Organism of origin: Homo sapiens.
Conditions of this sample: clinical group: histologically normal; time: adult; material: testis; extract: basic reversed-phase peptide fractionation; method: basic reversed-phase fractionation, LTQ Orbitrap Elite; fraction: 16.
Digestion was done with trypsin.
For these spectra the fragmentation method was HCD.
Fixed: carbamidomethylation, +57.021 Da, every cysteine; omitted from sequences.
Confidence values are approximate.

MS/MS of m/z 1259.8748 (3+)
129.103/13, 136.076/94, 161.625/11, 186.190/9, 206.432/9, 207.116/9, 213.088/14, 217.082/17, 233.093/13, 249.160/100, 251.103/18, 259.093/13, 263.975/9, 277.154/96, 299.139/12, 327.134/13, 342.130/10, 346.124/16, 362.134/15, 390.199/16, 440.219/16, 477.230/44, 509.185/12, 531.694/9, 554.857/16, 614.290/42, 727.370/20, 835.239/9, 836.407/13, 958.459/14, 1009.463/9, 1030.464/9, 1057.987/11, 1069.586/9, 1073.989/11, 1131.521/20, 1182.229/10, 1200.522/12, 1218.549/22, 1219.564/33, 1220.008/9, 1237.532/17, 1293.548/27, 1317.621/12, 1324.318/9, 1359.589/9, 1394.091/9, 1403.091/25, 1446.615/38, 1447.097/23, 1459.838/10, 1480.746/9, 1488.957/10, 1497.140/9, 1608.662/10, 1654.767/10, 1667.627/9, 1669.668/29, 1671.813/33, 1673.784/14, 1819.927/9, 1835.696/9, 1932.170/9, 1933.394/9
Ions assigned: 390.199 = y3, 477.230 = y4, 614.290 = y5, 727.370 = y6, 1131.521 = y10, 1218.549 = y11, 1317.621 = y12, 1671.813 = y15, 836.407 = y15++, 1237.532 = y22++, 1359.589 = y24++, 1403.091 = y25++, 1446.615 = y26++, 1497.140 = y27++, 1669.668 = y30++, 277.154 = b2, 440.219 = b3, 129.103 = y1-H2O, 299.139 = y5-NH3++, 1654.767 = y15-NH3, 1200.522 = y21-NH3++, 1293.548 = y23-NH3++, 1394.091 = y25-H2O++, 249.160 = a2, 217.082 = internal SE, 233.093 = internal YS-H2O, 251.103 = internal YS, 259.093 = internal EE, 327.134 = internal YY, 346.124 = internal SEE, 509.185 = internal YSEE, 136.076 = imm Y
Sequence: IYYSEETSSDQ(+0.98)GNEDEEEPKEVSSSTELHSNEK
Match confidence: 65%
Alternatives: IYYSEETSSDQGN(+0.98)EDEEEPKEVSSSTELHSNEK - 15%; IYYSEETSSDQGNEDEEEPKEVSSSTELHSNEK selected as M+1 - 5%